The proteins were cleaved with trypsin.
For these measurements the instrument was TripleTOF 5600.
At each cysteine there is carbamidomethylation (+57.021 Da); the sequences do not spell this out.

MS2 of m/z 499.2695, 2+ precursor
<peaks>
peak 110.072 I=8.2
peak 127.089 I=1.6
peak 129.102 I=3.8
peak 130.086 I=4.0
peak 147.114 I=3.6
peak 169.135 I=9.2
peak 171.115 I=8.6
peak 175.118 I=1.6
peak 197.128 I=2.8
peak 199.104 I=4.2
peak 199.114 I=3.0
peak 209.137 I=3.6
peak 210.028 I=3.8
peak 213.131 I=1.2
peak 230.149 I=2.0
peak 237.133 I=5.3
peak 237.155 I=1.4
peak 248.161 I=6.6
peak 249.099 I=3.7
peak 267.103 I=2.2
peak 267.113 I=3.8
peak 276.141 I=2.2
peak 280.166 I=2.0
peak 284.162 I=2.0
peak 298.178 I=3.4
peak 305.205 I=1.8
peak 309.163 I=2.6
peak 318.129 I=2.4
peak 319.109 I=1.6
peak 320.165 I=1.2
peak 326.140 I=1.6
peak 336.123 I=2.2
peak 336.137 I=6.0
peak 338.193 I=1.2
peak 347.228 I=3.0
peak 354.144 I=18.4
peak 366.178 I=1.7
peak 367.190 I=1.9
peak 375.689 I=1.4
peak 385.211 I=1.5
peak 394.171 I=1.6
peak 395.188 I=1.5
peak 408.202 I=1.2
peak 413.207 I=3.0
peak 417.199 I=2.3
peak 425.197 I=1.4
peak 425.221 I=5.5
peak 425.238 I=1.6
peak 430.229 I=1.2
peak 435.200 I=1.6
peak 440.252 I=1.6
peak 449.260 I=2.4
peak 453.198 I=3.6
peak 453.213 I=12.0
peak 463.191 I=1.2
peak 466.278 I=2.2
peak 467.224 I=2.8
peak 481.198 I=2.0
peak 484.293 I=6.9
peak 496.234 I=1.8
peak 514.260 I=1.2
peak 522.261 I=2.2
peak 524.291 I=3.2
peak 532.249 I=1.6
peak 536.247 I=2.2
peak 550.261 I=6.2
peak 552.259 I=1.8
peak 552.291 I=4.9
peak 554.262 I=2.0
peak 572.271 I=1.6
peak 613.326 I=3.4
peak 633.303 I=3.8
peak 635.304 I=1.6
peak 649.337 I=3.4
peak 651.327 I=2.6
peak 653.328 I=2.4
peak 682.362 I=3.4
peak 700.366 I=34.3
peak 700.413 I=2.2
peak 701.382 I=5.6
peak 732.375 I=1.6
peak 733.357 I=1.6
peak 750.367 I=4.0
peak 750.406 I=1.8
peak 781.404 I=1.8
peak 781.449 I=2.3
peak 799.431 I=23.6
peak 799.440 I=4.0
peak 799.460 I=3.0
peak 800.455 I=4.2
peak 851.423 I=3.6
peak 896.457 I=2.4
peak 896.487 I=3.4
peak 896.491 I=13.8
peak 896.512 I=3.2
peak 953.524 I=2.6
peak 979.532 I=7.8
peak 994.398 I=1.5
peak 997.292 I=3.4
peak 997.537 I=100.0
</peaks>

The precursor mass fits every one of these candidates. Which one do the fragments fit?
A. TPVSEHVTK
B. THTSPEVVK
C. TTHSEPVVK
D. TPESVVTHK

The answer is A. The counts of b and y ions that match are 15 for A, 3 for B, 3 for C and 8 for D.

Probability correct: 99%
Assignments:
- 147.11: y1
- 248.16: y2
- 347.23: y3
- 484.29: y4
- 613.33: y5
- 700.37: y6
- 799.43: y7
- 896.49: y8
- 199.10: b2
- 298.18: b3
- 385.21: b4
- 514.26: b5
- 750.37: b7
- 375.69: b7^2
- 851.42: b8
- 129.10: y1-H2O
- 130.09: y1-NH3
- 230.15: y2-H2O
- 466.28: y4-H2O
- 682.36: y6-H2O
- 280.17: b3-H2O
- 496.23: b5-H2O
- 633.30: b6-H2O
- 732.38: b7-H2O
- 171.12: a2
- 997.54: parent
- 284.16: int(PVS)
- 354.14: int(SEH)
- 366.18: int(EHV)
- 453.21: int(VSEH)
- 467.22: int(EHVT)
- 550.26: int(PVSEH)
- 110.07: imm(H)